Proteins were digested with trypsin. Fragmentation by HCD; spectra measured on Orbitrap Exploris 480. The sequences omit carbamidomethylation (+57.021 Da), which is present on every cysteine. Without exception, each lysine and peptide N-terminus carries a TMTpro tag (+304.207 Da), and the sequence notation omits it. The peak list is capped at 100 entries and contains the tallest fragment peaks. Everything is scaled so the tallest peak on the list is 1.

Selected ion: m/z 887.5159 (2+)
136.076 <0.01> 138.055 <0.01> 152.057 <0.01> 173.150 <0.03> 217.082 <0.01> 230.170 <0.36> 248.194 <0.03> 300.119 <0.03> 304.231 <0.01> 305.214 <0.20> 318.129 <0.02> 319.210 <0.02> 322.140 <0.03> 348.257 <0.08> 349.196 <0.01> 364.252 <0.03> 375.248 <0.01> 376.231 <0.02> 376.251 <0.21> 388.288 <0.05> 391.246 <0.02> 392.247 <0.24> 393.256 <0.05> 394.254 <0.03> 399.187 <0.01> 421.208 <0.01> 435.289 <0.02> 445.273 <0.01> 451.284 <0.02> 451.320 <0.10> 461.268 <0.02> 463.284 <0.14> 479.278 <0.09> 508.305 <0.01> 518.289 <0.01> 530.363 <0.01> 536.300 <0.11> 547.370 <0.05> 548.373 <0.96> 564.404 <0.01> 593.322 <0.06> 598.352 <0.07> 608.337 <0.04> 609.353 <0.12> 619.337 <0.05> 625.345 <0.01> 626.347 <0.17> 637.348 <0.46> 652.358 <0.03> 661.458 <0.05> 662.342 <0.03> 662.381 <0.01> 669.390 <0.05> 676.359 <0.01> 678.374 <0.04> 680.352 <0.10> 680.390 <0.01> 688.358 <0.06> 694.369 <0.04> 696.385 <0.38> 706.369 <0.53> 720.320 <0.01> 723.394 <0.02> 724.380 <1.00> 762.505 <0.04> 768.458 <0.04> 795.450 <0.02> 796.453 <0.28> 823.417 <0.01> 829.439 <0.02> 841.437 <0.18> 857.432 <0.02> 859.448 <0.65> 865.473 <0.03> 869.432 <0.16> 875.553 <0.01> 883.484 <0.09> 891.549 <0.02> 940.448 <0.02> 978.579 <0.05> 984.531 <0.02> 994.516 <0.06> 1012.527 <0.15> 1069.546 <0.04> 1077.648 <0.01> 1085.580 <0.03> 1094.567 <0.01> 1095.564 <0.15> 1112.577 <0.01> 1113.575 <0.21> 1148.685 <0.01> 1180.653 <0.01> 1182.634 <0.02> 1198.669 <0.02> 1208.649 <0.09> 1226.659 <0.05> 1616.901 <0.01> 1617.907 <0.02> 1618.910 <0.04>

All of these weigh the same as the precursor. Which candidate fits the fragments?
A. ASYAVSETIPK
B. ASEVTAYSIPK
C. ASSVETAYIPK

A
A count of matched b and y ions gives 16 for A, 7 for B and 7 for C.

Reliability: confident
Fragment ions: 136.076 (imm(Y)) | 300.119 (int. SET-H2O) | 305.214 (whole tag) | 318.129 (int. SET) | 322.140 (int. SYA) | 348.257 (a1) | 376.251 (b1) | 421.208 (int. SYAV) | 435.289 (a2) | 445.273 (b2-H2O) | 451.320 (y1) | 463.284 (b2) | 530.363 (y2-H2O) | 548.373 (y2) | 598.352 (a3) | 608.337 (b3-H2O) | 626.347 (b3) | 661.458 (y3) | 762.505 (y4) | 768.458 (a5) | 796.453 (b5) | 865.473 (b6-H2O) | 883.484 (b6) | 891.549 (y5) | 978.579 (y6) | 984.531 (a7) | 994.516 (b7-H2O) | 1012.527 (b7) | 1077.648 (y7) | 1085.580 (a8) | 1095.564 (b8-H2O) | 1113.575 (b8) | 1148.685 (y8) | 1198.669 (a9) | 1208.649 (b9-H2O) | 1226.659 (b9)